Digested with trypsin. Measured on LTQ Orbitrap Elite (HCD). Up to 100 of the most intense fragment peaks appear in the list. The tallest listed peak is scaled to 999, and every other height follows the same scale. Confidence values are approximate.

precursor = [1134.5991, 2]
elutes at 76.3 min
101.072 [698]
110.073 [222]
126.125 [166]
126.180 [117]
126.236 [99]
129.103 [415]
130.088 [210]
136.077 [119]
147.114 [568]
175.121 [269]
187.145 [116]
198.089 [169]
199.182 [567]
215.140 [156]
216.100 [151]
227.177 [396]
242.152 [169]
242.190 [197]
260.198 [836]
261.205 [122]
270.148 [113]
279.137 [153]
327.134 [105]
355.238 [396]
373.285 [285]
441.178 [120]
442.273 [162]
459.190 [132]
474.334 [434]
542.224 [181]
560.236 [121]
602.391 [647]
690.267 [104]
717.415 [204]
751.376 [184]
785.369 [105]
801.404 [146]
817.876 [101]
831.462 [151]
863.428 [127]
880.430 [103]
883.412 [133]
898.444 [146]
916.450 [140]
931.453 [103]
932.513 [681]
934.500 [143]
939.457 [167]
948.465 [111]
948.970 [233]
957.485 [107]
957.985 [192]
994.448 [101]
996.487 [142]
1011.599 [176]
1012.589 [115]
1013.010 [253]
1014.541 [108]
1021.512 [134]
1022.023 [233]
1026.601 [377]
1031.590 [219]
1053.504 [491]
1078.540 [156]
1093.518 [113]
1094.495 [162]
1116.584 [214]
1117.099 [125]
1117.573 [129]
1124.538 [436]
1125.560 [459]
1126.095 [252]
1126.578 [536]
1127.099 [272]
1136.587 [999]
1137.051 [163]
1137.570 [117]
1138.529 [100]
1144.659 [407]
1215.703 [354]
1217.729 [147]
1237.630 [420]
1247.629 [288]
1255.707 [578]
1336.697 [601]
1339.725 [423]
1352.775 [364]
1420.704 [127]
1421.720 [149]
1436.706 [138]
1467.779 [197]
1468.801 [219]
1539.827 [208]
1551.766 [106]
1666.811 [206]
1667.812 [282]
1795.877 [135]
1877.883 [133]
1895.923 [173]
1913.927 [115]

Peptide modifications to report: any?
No.

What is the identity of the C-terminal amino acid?
Residue: lysine (K).

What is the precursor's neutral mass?
2267.184 Da; that is (m/z − 1.00728) times 2.

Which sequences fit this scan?
LLQSSSNADHALVTNDGATILK (very strong, 99%)

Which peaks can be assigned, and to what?
immonium Q: 101.072
immonium H: 110.073
y1-18: 129.103
y1-17: 130.088
y1: 147.114
internal-TI-28: 187.145
internal-QS-18: 198.089
a2: 199.182
internal-TI: 215.140
internal-QS: 216.100
b2: 227.177
internal-LQ: 242.152
y2-18: 242.190
y2: 260.198
b3: 355.238
y3: 373.285
b4: 442.273
y4: 474.334
y6: 602.391
y7: 717.415
b8: 801.404
y8: 831.462
b9-18: 898.444
b9: 916.450
y9: 932.513
b19-18^2: 939.457
b19^2: 948.465
y19-17^2: 948.970
y19^2: 957.485
y19^2 13C: 957.985
b20-17^2: 996.487
y20-17^2: 1013.010
y10-17: 1014.541
y20^2: 1021.512
y10: 1031.590
b10: 1053.504
b11: 1124.538
precursor-17^2: 1126.095
y11: 1144.659
y12: 1215.703
b12: 1237.630
b13: 1336.697
y13: 1352.775
b14-17: 1420.704
y14: 1467.779
b15: 1551.766
b16: 1666.811
b16 13C: 1667.812
b19-18: 1877.883
b19: 1895.923